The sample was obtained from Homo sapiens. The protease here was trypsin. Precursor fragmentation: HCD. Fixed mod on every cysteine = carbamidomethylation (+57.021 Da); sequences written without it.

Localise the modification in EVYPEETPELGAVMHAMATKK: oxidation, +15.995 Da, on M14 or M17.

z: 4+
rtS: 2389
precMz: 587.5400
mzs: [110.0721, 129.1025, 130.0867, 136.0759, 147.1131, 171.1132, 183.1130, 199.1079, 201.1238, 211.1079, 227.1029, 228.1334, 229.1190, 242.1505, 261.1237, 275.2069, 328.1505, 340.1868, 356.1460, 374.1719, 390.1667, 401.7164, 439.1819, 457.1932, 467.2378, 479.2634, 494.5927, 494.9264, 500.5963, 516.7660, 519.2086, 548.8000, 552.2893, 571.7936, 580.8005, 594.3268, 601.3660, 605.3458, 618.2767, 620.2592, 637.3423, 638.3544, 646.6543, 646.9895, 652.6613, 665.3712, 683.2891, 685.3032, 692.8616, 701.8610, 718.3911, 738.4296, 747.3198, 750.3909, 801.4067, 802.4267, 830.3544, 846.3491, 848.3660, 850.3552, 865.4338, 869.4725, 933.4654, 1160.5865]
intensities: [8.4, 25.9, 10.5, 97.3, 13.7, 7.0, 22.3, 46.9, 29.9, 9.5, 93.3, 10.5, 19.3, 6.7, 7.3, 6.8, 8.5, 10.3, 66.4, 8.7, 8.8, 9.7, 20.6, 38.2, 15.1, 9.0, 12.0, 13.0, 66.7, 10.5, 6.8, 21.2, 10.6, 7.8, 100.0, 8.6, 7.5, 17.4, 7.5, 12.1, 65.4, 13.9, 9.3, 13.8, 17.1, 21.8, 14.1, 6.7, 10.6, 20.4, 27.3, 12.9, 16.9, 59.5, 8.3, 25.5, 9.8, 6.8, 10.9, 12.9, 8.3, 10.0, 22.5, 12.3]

The peptide is EVYPEETPELGAVMHAM[Oxidation]ATKK; the site is M17. A modification at M17 accounts for y(7)^2+ at 401.7164, y(6) at 665.3712 and y(7) at 802.4267, whereas one at M14 does not.

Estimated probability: 0.99
Fragment ions:
H immonium: 110.0721
y(1)-H2O: 129.1025
y(1)-NH3: 130.0867
Y immonium: 136.0759
y(1): 147.1131
int(LG): 171.1132
int(TP): 199.1079
a(2): 201.1238
b(2)-H2O: 211.1079
int(PE): 227.1029
int(GAV): 228.1334
b(2): 229.1190
int(LGA): 242.1505
int(YP): 261.1237
y(2): 275.2069
int(ETP): 328.1505
int(PEL): 340.1868
int(PEE): 356.1460
b(3)-H2O: 374.1719
int(YPE): 390.1667
y(7)^2+: 401.7164
int(PEET): 457.1932
y(8)^2+: 467.2378
y(14)^3+: 500.5963
y(9)^2+: 516.7660
int(YPEE): 519.2086
y(11)-CH4SO^2+: 548.8000
y(10)^2+: 552.2893
y(11)-H2O^2+: 571.7936
y(11)^2+: 580.8005
y(5): 594.3268
y(6)-CH4SO: 601.3660
y(12)-CH4SO^2+: 605.3458
b(5): 618.2767
y(12)^2+: 637.3423
y(18)^3+: 652.6613
y(6): 665.3712
int(PEETPE): 683.2891
y(13)-H2O^2+: 692.8616
y(13)^2+: 701.8610
y(14)-CH4SO^2+: 718.3911
y(7)-CH4SO: 738.4296
b(6): 747.3198
y(14)^2+: 750.3909
y(7): 802.4267
b(7)-H2O: 830.3544
b(7): 848.3660
y(16)^2+: 865.4338
y(8)-CH4SO: 869.4725
y(8): 933.4654
y(11): 1160.5865